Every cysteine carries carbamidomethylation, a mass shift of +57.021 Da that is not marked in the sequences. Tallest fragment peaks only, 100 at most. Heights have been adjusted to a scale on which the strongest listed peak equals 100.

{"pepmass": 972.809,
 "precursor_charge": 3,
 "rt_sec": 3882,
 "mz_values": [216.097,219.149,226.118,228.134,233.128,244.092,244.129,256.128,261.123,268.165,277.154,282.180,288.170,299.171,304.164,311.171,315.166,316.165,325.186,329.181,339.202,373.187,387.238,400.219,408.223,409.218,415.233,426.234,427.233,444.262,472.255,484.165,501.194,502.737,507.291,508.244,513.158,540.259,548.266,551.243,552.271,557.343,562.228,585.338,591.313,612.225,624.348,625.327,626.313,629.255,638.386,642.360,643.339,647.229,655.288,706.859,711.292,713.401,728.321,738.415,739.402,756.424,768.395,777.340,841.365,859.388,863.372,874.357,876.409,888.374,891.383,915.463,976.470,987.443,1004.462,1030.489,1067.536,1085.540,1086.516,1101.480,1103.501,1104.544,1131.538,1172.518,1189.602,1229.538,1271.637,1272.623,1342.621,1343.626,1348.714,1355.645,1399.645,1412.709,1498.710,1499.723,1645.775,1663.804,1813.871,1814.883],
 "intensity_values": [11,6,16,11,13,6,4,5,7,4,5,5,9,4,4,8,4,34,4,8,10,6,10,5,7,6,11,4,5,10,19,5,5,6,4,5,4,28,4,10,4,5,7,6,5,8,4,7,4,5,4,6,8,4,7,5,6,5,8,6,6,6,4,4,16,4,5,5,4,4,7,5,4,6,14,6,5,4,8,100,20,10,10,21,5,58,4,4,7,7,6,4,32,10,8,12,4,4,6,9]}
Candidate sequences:
1) VEDNNGVYLVPAFVGLGAPYWDMYAR: very high
Bonds covered: 16 of 25 | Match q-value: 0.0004 | Taxon: Tepidanaerobacter acetatoxydans | Observed mass: 2915.405 Da
Fragment annotation:
* 409.218 = y3 +YAR
* 540.259 = y4 +M
* 655.288 = y5 +D
* 841.365 = y6 +W
* 1101.480 = y8 +PY
* 551.243 = y8^2
* 1172.518 = y9 +A
* 1229.538 = y10 +G
* 1342.621 = y11 +L
* 1399.645 = y12 +G
* 1498.710 = y13 +V
* 1645.775 = y14 +F
* 1813.871 = y16 +PA
* 629.255 = b6
* 728.321 = b7 +V
* 891.383 = b8 +Y
* 1004.462 = b9 +L
* 612.225 = b6-NH3
* 711.292 = b7-NH3
* 874.357 = b8-NH3
* 987.443 = b9-NH3
* 1086.516 = b10-NH3
* 976.470 = a9
* 226.118 = internal GAP
* 228.134 = internal GLG
* 233.128 = internal PY-CO
* 261.123 = internal PY
* 268.165 = internal VPA
* 277.154 = internal YL
* 299.171 = internal GLGA
* 304.164 = internal FVG
* 316.165 = internal PAF
* 339.202 = internal LGAP
* 415.233 = internal VPAF
* 472.255 = internal PAFVG
* 562.228 = internal PYWD
* 585.338 = internal PAFVGL
* 1343.626 = y11 isotope
* 1499.723 = y13 isotope
* 1814.883 = y16 isotope

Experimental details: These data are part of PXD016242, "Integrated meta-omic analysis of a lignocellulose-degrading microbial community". Sample details: organism: SEM1b microbial consortium (Ruminiclostridium thermocellum, Coprothermobacter proteolyticus, Methanothermobacter thermautotrophicus and others); material: cells from culture; medium: spruce cellulose medium; time: 18 h. The proteins had been digested by trypsin. Note that the data were acquired on Q Exactive with HCD fragmentation.